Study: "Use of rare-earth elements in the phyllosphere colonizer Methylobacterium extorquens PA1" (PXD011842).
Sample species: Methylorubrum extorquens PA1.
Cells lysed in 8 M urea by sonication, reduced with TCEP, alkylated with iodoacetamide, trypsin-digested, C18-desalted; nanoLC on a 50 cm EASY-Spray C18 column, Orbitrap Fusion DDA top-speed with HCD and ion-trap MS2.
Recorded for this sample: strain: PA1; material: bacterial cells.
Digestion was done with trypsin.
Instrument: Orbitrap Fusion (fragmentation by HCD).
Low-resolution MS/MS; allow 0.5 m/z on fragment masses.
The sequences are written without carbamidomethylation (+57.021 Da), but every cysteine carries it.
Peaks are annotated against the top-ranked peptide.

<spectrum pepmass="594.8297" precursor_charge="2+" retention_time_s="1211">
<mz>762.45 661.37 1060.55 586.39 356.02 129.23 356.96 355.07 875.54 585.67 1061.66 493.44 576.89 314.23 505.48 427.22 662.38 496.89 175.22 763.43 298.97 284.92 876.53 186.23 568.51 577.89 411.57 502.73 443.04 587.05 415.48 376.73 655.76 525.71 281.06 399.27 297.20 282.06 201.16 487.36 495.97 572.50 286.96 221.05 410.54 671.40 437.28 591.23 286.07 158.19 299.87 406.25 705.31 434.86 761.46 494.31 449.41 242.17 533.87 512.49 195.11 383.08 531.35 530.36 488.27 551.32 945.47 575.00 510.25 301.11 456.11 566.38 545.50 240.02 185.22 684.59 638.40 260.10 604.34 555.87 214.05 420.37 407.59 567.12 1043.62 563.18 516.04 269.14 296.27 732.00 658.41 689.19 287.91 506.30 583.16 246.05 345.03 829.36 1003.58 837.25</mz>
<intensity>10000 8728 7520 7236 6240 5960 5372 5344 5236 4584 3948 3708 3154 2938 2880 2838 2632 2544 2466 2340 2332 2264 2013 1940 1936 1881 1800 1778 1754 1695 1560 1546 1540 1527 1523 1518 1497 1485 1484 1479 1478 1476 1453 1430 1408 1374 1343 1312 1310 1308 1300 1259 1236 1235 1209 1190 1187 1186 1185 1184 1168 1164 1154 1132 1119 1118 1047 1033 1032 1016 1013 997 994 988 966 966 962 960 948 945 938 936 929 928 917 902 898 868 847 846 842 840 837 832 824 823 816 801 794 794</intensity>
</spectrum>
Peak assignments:
- 175.22: y1 +R
- 246.05: y2 +A
- 406.25: y3 +C
- 505.48: y4 +V
- 604.34: y5 +V
- 661.37: y6 +G
- 762.45: y7 +T
- 875.54: y8 +L
- 1003.58: y9 +Q
- 1060.55: y10 +G
- 186.23: b2 +KG
- 314.23: b3 +Q
- 427.22: b4 +L
- 684.59: b7 +TGV
- 296.27: b3-H2O
- 297.20: b3-NH3
- 399.27: a4
- 158.19: a2 or y1-NH3
- 585.67: prec-H2O++
- 506.30: y4 isotope
- 662.38: y6 isotope
- 763.43: y7 isotope
- 876.53: y8 isotope
- 1061.66: y10 isotope
Top candidate: KGQLTGVVCAR, high, 99%
Modifications: only the fixed ones; Chemical formula: C49H89N17O15S; Precursor mass error: +0.3 ppm; Bonds covered: 10 of 10; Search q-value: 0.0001